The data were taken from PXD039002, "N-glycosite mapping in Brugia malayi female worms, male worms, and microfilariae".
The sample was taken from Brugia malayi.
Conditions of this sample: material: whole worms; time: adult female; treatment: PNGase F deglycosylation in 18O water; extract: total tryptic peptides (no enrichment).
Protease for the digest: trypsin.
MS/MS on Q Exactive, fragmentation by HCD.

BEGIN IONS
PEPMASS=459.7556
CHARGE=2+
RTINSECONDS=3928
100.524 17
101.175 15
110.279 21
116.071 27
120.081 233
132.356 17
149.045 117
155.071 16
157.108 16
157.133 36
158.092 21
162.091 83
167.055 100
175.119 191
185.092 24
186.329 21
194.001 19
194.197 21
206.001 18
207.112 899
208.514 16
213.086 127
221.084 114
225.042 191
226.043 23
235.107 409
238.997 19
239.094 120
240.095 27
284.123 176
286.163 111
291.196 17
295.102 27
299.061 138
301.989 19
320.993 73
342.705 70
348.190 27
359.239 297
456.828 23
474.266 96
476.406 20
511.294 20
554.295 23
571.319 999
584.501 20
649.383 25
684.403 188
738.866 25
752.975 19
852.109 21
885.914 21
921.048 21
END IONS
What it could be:
- SFIPDAIR	firm
Modified residues: none; Formula: C42H67N11O12; Calculated monoisotopic mass: 917.4971 Da; Precursor error: -0.5 ppm; Intensity explained: 72%; Backbone bonds with an ion: 5 of 7; Protein match: Vitellogenin domain-containing protein (Bm14109, A0A4E9FEZ1); Species: Brugia malayi; Neutral mass: 917.497 Da; Order taken from the database: S1-F2, A6-I7
Fragment ions: 120.081 (imm(F)), 157.108 (y1-H2O), 158.092 (y1-NH3), 175.119 (y1), 185.092 (internal PD-CO), 207.112 (a2), 213.086 (internal PD), 235.107 (b2), 284.123 (internal PDA), 286.163 (y5^2), 342.705 (y6^2), 348.190 (b3), 359.239 (y3), 474.266 (y4), 554.295 (y5-NH3), 571.319 (y5), 684.403 (y6)